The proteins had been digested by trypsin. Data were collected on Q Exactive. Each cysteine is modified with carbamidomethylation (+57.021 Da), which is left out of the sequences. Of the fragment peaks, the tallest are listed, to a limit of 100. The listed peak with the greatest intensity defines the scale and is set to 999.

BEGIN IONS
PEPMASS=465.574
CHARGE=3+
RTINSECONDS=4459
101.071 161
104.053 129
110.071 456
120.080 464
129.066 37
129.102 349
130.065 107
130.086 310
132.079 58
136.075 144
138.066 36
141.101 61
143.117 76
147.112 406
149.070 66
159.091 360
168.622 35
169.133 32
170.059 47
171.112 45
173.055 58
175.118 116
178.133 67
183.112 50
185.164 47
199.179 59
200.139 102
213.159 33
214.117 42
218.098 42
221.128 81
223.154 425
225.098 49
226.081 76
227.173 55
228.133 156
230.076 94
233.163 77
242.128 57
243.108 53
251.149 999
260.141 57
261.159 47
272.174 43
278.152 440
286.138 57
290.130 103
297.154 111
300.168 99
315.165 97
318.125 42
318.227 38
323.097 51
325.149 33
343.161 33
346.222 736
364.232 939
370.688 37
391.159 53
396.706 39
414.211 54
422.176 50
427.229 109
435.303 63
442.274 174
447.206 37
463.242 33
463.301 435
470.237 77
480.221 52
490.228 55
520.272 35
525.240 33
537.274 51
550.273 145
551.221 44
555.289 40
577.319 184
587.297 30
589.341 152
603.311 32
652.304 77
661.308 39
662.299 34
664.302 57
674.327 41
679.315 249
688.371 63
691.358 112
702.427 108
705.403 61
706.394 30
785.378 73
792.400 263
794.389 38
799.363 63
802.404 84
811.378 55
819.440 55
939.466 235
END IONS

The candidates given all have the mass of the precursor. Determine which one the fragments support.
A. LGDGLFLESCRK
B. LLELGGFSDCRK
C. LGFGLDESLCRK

A

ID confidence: 0.99
Fragment matches: 147.112 y1 | 463.242 y3 | 550.273 y4 | 679.315 y5 | 792.400 y6 | 396.706 y6^2 | 939.466 y7 | 470.237 y7^2 | 555.289 y9^2 | 171.112 b2 | 286.138 b3 | 343.161 b4 | 603.311 b6 | 129.102 y1-18 | 130.086 y1-17 | 661.308 y5-18 | 325.149 b4-18 | 143.117 a2 | 315.165 a4 | 230.076 internal GDG | 120.080 immonium F
Further peaks fit a co-eluting peptide: HLIVNQNIWMK (3+, m/z 465.92): 251.149 b2 | 278.152 y2 | 364.232 b3 | 463.301 b4 | 691.358 y5 | 705.403 b6 | 819.440 b7